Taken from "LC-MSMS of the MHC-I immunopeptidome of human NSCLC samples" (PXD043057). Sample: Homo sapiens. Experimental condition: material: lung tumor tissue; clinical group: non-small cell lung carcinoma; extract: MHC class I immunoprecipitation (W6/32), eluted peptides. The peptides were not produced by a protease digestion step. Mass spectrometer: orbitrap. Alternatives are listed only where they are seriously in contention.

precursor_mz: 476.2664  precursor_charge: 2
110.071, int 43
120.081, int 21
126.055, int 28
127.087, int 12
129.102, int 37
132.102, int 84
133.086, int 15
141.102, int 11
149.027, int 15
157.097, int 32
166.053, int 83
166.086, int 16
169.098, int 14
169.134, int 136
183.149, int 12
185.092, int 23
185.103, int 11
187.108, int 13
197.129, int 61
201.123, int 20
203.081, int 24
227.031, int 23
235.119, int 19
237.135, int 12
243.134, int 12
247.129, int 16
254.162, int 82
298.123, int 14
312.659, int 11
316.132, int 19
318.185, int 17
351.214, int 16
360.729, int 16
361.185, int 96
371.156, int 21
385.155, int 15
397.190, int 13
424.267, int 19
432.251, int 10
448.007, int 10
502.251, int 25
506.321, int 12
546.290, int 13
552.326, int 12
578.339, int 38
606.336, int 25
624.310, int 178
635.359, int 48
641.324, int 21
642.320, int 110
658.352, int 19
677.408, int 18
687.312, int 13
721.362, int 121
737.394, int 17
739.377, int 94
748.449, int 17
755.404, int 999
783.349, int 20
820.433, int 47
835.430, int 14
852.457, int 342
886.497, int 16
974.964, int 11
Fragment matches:
m/z 132.10: y(1)
m/z 247.13: y(2)
m/z 502.25: y(5)
m/z 658.35: y(6)
m/z 755.40: y(7)
m/z 852.46: y(8)
m/z 197.13: b(2)
m/z 820.43: b(8)
m/z 641.32: y(6)-NH3
m/z 737.39: y(7)-H2O
m/z 835.43: y(8)-NH3
m/z 169.13: a(2)
m/z 157.10: internal-PS-CO
m/z 185.09: internal-PS
m/z 254.16: internal-PR
m/z 351.21: internal-PPR
m/z 371.16: internal-PSAD
m/z 606.34: internal-PPRPSA
m/z 624.31: internal-PRPSAD
Leading candidate: VPPRPSADL
Match confidence: 99%
PTMs: none
Error: -0.3 ppm
Matched intensity: 64%
Cleavages seen: 6 of 8
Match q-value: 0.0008
Precursor neutral mass: 950.518 Da
Order not shown by the fragments: P5-A7